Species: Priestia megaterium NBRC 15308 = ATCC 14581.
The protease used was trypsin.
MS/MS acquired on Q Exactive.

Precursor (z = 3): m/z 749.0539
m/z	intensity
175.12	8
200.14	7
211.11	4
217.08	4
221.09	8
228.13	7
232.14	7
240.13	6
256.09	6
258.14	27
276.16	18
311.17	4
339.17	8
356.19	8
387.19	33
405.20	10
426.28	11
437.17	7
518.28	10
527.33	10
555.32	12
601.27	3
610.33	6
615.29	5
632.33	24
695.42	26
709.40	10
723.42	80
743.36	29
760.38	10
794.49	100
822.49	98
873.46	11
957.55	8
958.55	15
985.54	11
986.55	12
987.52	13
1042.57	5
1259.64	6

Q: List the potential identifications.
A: LGVREPAVYGTDNLQNLEEK
Confidence: almost certain
Close rivals: none found

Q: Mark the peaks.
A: 794.49: a8 | 822.49: b8 | 723.42: b7 | 387.19: y3-H2O | 743.36: y6-NH3 | 258.14: y2-H2O | 695.42: a7 | 632.33: y5 | 276.16: y2 | 987.52: y8 | 555.32: b5 | 985.54: b9 | 873.46: y7 | 426.28: b4 | 405.20: y3 | 760.38: y6 | 527.33: a5 | 518.28: y4 | 221.09: internal-YG | 957.55: a9 | 356.19: internal-NLQ | 228.13: internal-NL | 437.17: internal-YGTD | 200.14: internal-NL-CO | 615.29: y5-NH3 | 1042.57: b10 | 217.08: internal-TD

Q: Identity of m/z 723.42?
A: m/z 723.42 is assigned as b7, that is, the first 7 residues (LGVREPA), charge 1+.